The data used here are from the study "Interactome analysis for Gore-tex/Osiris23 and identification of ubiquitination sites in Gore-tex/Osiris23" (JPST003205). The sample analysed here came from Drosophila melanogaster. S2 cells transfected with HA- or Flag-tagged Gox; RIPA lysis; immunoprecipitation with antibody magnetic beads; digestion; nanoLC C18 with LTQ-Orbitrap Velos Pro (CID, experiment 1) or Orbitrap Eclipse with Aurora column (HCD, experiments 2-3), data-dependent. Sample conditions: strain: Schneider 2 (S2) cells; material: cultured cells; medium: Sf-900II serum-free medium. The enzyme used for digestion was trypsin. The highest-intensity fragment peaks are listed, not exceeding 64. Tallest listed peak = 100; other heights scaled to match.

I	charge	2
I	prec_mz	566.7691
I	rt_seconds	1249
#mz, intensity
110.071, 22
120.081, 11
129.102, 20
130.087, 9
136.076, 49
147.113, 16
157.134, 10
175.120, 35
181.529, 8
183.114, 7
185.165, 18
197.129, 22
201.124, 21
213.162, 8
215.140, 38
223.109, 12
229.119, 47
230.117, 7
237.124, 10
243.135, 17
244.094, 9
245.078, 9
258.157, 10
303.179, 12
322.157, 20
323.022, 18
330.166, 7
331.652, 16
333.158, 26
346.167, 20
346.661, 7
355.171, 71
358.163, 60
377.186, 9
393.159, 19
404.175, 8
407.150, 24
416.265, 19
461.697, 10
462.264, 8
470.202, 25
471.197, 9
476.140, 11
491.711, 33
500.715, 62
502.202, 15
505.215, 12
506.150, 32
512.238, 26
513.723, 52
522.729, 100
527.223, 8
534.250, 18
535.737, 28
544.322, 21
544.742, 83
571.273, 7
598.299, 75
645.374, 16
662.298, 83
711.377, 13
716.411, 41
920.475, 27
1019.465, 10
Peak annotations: y1 at 175.120; a2 at 201.124; b2 at 229.119; y2-CH4SO at 258.157; y2 at 322.157; a3 at 330.166; y5++ at 331.652; b3 at 358.163; y5-CH4SO at 598.299; y5 at 662.298; y8 at 1019.465
Best hit: LDEIPQDM[Oxidation]R, 99%
Mass error: +0.5 ppm; Explained intensity: 24%; Cleavages seen: 6 of 8; Protein's organism: Drosophila melanogaster